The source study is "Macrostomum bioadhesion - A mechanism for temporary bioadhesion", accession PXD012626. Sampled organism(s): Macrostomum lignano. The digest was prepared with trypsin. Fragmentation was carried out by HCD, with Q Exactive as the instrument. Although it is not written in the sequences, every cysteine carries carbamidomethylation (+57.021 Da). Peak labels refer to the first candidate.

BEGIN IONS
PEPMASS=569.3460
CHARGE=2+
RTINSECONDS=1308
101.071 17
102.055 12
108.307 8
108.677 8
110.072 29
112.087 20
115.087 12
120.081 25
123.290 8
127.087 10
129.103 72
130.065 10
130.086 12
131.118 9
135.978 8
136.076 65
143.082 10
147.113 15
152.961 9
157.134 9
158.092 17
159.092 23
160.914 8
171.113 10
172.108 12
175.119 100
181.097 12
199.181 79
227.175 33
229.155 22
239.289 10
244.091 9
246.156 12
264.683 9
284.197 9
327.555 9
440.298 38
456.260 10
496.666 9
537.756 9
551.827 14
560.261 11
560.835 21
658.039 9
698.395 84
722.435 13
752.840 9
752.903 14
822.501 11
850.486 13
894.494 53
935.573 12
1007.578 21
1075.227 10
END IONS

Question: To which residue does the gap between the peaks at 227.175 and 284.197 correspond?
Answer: The separation is 57.022, consistent with glycine (G) at residue mass 57.021.

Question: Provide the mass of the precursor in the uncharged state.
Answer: 1136.677 Da, found by subtracting 1.00728 from the m/z and multiplying the difference by 2.

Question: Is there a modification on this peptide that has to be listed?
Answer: No, there is none to report.

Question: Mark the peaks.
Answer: 101.071 = Q immonium, 112.087 = R-17 immonium, 158.092 = y1-17, 171.113 = int LG, 175.119 = y1, 199.181 = a2, 227.175 = b2, 284.197 = b3, 440.298 = b4, 456.260 = y8^2, 560.835 = prec-17^2, 698.395 = y6, 722.435 = b7, 850.486 = b8, 894.494 = y8-17, 1007.578 = y9-17

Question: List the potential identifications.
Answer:
1. ILGRPANQIR 99%